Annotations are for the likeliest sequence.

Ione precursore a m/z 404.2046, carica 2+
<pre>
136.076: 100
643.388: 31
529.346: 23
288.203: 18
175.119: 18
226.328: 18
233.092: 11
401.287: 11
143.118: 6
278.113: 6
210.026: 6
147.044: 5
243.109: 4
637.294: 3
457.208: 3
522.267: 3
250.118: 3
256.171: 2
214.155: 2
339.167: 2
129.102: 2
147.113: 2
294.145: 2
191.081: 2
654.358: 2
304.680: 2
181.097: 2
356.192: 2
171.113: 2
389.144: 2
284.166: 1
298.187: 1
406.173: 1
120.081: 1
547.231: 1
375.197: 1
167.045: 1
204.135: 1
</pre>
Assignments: 143.118 [a2+]; 171.113 [b2+]; 175.119 [y1+]; 288.203 [y2+]; 522.267 [y4+]; 637.294 [y5+]
Best candidate: LGDM[+15.9949]SLR
Confidence in the match: 70%
Close rivals: AVDFAER (prob. 25%)
Different peptides fit this precursor.
Observed mass: 806.395 Da

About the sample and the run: organism=Rattus norvegicus. Sample conditions: strain: Brown Norway; material: visual cortex. Proteins were proteolysed with trypsin. Which instrument? Orbitrap Exploris 480.